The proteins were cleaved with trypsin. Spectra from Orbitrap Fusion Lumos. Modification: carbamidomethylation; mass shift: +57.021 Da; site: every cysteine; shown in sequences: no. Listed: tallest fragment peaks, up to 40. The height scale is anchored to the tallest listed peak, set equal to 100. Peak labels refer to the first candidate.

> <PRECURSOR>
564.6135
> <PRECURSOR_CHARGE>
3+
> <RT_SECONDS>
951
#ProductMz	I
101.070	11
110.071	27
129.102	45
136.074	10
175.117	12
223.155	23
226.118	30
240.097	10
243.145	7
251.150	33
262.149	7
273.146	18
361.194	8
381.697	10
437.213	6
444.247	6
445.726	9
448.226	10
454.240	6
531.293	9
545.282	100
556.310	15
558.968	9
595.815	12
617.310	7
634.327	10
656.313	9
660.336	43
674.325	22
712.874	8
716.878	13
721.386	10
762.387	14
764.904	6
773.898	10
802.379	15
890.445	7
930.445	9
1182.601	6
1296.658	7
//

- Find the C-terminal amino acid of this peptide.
  That is arginine (R).

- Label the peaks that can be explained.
  immonium Q = 101.070, immonium H = 110.071, y1 = 175.117, internal HL-CO = 223.155, internal HL = 251.150, y2 = 262.149, y4^2 = 273.146, b7^2 = 381.697, b8-NH3^2 = 437.213, b8^2 = 445.726, y3 = 448.226, y4 = 545.282, b6-NH3 = 617.310, b6 = 634.327, y5-H2O = 656.313, y5 = 674.325, b7 = 762.387, y6 = 802.379, b8 = 890.445, y7 = 930.445

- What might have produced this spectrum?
  NPTHLAQQQEPWSR - very strong, 99%

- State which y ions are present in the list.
  y1, y2, y3, y4, y5, y6 and y7.

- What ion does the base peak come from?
  That's y4 at m/z 545.282, in other words the last 4 residues (PWSR), charge 1+.